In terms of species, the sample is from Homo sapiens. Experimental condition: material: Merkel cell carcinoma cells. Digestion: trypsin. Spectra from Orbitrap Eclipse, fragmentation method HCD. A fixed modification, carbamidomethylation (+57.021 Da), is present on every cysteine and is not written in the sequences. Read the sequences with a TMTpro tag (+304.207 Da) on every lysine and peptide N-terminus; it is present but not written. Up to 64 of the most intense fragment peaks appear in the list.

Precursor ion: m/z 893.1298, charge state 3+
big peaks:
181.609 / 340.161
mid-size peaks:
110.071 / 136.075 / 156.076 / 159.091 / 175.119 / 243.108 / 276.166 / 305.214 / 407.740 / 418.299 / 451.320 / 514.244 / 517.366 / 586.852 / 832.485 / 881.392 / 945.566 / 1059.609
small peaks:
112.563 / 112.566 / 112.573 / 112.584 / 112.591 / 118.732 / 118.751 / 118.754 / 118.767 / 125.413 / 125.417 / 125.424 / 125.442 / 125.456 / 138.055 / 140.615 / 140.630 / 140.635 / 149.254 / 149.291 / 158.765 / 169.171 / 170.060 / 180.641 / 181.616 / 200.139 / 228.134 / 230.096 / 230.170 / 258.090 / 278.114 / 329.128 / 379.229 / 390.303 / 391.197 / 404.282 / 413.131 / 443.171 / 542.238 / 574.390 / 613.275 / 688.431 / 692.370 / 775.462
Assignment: IVGNSGLNIYNLYAPCAGGVPSH
Estimated probability: 99%
Competing matches: -
Molecular formula: C113[13C]7H186N30[15N]2O35S
Calculated mass: 2676.3655 Da
Mass error: +0.8 ppm
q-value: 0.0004
Protein's organism: Homo sapiens
Precursor neutral mass: 2676.368 Da
Order not shown by the fragments: I9-A14, P15-V20
Peak labels:
ion	m/z
imm. H	110.07
imm. Y	136.08
y1	156.08
y2	243.11
intact tag	305.21
int(APC)	329.13
y3	340.16
a1	390.30
int(NIY)	391.20
b1	418.30
int(PCAGG)	443.17
b2	517.37
int(PCAGGV)	542.24
b3	574.39
b4	688.43
b5	775.46
b6	832.49
y9	881.39
b7	945.57
b8	1059.61